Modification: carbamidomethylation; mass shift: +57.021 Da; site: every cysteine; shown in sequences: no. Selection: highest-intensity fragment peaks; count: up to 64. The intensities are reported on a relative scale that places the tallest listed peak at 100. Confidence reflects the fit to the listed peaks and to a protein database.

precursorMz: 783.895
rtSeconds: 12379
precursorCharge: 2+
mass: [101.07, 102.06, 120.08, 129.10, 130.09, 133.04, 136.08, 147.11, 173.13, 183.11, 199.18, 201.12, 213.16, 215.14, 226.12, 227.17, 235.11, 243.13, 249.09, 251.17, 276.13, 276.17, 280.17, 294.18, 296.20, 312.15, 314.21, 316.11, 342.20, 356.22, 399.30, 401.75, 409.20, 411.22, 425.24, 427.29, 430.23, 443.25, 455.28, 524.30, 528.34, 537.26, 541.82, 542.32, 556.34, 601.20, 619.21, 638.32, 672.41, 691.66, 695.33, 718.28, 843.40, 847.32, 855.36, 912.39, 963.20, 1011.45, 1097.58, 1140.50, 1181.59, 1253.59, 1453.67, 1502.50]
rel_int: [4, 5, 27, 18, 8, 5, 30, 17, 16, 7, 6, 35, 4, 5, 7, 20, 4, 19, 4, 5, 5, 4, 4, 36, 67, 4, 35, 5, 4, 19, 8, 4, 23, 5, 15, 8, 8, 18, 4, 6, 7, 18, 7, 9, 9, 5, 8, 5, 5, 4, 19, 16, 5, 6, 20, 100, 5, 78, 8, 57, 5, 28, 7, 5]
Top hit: LSLLEVGCGTGAN[Deamidated]FK
How sure: 99%
Alternatives: -
Mods: deamidation on N13
Formula: C68H111N17O23S
Monoisotopic mass: 1565.7759 Da
Share of listed intensity explained: 78%
Protein: Thiol S-methyltransferase TMT1A (TMT1A, Q9H8H3)
Residues: 72-86
Organism: Homo sapiens
Observed mass: 1565.775 Da
What each peak is: 912.39 [y9], 1011.45 [y10], 296.20 [b3-18], 1140.50 [y11], 294.18 [y2], 201.12 [b2], 314.21 [b3], 1253.59 [y12], 120.08 [Imm-F], 409.20 [y3], 227.17 [int. LL], 855.36 [y8], 695.33 [y7], 243.13 [int. LE], 356.22 [int. LLE], 129.10 [y1-18], 537.26 [y5], 443.25 [int. SLLE], 147.11 [y1], 173.13 [a2], 556.34 [b5], 399.30 [a4], 130.09 [y1-17], 427.29 [b4], 183.11 [b2-18], 528.34 [a5], 199.18 [int. LL-28], 102.06 [Imm-E], 133.04 [Imm-C(cam)], 215.14 [int. LE-28], 342.20 [int. LEV], 276.17 [y2-18], 455.28 [int. LLEV]

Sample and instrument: Organism(s): Homo sapiens. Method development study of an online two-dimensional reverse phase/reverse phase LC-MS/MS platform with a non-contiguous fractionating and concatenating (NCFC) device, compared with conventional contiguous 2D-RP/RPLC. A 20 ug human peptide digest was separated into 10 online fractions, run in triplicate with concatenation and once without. Experimental condition: fraction: 01. The peptides come from proteins digested with trypsin. Which fragmentation method? HCD.